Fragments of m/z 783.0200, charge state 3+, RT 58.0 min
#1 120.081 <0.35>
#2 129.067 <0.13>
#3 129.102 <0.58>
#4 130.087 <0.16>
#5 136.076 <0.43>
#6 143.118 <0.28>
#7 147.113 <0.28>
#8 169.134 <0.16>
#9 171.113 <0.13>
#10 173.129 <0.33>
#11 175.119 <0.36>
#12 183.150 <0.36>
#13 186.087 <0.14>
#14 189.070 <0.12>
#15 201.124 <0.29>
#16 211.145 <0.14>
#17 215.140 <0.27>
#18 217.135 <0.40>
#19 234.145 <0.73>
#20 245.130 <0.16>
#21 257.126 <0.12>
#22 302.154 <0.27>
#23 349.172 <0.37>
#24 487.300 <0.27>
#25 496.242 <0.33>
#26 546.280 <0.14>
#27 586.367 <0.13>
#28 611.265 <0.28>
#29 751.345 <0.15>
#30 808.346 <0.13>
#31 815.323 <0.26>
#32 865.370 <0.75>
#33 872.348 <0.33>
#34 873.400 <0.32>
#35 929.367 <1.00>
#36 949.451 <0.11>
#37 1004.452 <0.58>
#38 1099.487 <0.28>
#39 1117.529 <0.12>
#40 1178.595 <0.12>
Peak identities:
929.367  y9
865.370  y9-CH4SO
234.145  y2
1004.452  b10
129.102  y1-H2O
217.135  int PF-CO
349.172  y3
120.081  Imm-F
496.242  y4
872.348  y8
873.400  b9
1099.487  y11
147.113  y1
611.265  y5
143.118  int LG-CO
302.154  int LGM
815.323  y7
245.130  int PF
130.087  y1-NH3
186.087  int GQ
171.113  int LG
129.067  b2
808.346  y8-CH4SO
1117.529  b11
257.126  b3
189.070  int GM
Top candidate: AGQSDPFLGMIMGLGGGM(ox)DFDSK
Confidence: 0.99
Elemental formula: C100H155N25O34S3 | Theoretical neutral mass: 2346.0330 Da | Bonds covered: 14 of 22 | Protein match: NAD-dependent protein deacetylase sirtuin-2 (SIRT2, Q8IXJ6) | Protein's organism: Homo sapiens | Order taken from the database: A1-G2, S4-G9, G13-L14, G17-M18

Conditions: The origin of the sample is Homo sapiens. Digestion of the proteins employed trypsin. Fragmentation was carried out by HCD.